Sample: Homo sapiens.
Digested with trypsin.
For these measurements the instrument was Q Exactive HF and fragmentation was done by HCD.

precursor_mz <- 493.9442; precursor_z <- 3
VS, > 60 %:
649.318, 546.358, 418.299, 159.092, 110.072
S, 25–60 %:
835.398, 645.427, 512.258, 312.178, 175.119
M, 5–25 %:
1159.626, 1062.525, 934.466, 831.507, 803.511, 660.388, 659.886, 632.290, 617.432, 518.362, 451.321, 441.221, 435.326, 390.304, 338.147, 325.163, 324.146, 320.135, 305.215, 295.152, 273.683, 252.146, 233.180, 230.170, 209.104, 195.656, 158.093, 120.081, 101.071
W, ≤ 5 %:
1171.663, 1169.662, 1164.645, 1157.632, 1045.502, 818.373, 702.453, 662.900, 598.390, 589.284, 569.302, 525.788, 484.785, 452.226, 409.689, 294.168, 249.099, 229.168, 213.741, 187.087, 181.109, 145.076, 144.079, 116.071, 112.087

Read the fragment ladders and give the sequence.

The precursor has m/z 493.9442 and charge 3+, which gives a neutral mass of 1478.811 Da.

y ladder, read from the C-terminal end, beginning with water plus a proton (19.018):
y1 175.119: +156.101 = R
y2 312.178: +137.059 = H
y3 441.221: +129.043 = E
y4 512.258: +71.037 = A
y5 649.318: +137.060 = H
y6 835.398: +186.080 = W
y7 934.466: +99.068 = V
y8 1062.525: +128.059 = Q
From: last y ion; to: whole peptide (MH+); difference: 417.29 = L/I with the terminal +304.21

Here is the b series, read from the N-terminus and starting from a proton (1.007):
b1 418.299: +417.292 = L/I with the terminal +304.21
b2 546.358: +128.059 = Q
b3 645.427: +99.069 = V
b4 831.507: +186.080 = W

(tmtpro)-IQVWHAEHR is the matched peptide, and its calculated mass is 1478.807 Da. The ladders do not distinguish L from I.

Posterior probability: 0.99
Assigned peaks: y1 +R 175.119; y2 +H 312.178; y3 +E 441.221; y4 +A 512.258; y5 +H 649.318; y5²⁺ 325.163; y6 +W 835.398; y7 +V 934.466; y8 +Q 1062.525; b1 +(tmtpro)-I 418.299; b2 +Q 546.358; b3 +V 645.427; b4 +W 831.507; b5²⁺ +H 484.785; y1-NH3 158.093; y2-H2O 294.168; y2-NH3 295.152; y5-NH3 632.290; y6-NH3 818.373; y6-NH3²⁺ 409.689; y8-NH3 1045.502; a1 390.304; a2 518.362; a3 617.432; a4 803.511; internal HA-CO 181.109; internal HA 209.104; internal HAE-H2O 320.135; internal WH 324.146; internal HAE 338.147; immonium Q 101.071; immonium H 110.072; immonium R-NH3 112.087; immonium W 159.092; intact tag 305.215